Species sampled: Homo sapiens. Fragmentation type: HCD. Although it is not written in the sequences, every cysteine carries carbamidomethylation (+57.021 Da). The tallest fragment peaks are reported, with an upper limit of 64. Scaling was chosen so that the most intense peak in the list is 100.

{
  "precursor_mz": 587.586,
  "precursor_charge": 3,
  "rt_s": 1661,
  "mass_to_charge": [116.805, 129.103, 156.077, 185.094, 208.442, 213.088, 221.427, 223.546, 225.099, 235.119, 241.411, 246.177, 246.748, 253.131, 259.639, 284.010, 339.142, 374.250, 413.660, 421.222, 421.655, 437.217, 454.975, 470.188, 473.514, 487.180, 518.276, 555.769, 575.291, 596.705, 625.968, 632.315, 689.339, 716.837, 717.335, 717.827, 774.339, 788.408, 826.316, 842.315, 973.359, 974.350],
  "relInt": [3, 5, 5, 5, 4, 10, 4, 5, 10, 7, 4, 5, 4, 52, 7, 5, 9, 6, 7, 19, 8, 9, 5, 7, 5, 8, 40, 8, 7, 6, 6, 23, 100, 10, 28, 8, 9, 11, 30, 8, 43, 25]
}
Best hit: SHNMPSDGM[Oxidation]VGGGPPAPH (good, 90%); alternatively SHNM[Oxidation]PSDGMVGGGPPAPH (speculative, 10%)
Explained intensity: 67%
Bonds covered: 12 of 17
Measured neutral mass: 1759.736 Da
Order taken from the database: S1-H2, P5-G8, P15-A16
Peak labels, taking the likeliest candidate: 689.339 -> y8, 253.131 -> y2, 973.359 -> b9, 518.276 -> y5, 826.316 -> b8, 632.315 -> y7, 421.222 -> y4, 788.408 -> y9, 225.099 -> b2, 339.142 -> b3, 487.180 -> b9²⁺, 235.119 -> y2-H2O, 259.639 -> y5²⁺, 575.291 -> y6, 413.660 -> b8²⁺, 470.188 -> b4, 185.094 -> int(PS), 156.077 -> y1